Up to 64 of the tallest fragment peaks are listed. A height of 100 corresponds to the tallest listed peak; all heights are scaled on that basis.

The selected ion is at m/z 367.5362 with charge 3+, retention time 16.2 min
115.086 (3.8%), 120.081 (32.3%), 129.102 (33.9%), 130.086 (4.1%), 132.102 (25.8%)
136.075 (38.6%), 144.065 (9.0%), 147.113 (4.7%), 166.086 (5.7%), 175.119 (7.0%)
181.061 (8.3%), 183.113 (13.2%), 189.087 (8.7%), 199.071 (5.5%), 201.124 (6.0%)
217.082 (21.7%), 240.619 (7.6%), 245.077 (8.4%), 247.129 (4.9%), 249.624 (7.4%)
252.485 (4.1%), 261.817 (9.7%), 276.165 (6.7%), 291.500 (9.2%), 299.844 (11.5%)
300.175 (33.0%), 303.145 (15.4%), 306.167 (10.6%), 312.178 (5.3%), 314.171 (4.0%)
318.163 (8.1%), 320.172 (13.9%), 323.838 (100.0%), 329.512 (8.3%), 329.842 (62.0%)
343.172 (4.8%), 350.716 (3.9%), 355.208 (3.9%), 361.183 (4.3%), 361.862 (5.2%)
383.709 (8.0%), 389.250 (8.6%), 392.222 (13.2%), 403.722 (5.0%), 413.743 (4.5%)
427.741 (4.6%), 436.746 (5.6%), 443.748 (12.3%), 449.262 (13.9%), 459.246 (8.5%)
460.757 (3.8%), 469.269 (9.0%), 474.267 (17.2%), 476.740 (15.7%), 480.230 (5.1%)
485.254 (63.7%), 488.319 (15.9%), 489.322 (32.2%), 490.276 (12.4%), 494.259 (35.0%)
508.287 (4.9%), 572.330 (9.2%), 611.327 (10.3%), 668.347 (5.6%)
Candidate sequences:
* YRLGHRADL (prob. 99%)
Elemental formula: C48H77N17O13 | Calculated monoisotopic mass: 1099.5887 Da | Mass error: -1.7 ppm | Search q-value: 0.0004 | Observed mass: 1099.587 Da
Interpreted peaks: b(8)++ 485.254, imm(Y) 136.075, y(1) 132.102, y(4) 474.267, b(8)-NH3++ 476.740, b(2)-NH3 303.145, b(2) 320.172, b(6)++ 392.222, b(4) 490.276, y(5)++ 306.167, y(5) 611.327, y(8)++ 469.269, y(3) 318.163, b(6)-NH3++ 383.709, y(6) 668.347, precursor-NH3+++ 361.862, internal-HRAD 480.230, y(2) 247.129, internal-RAD 343.172, b(7)++ 427.741, b(5)++ 314.171, y(8)-NH3++ 460.757

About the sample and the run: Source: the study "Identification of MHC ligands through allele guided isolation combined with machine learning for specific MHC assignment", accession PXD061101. Source organism: Homo sapiens. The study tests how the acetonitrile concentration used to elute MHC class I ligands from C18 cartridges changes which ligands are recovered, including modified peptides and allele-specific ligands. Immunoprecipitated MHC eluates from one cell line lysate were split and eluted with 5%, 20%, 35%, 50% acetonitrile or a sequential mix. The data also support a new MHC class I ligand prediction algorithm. The sample: strain: LP-1; material: cell line MHC class I immunopeptides; extract: 20% acetonitrile C18 elution. These peptides were analyzed without prior protease digestion. Instrument used: Q Exactive. Fragmentation used: HCD.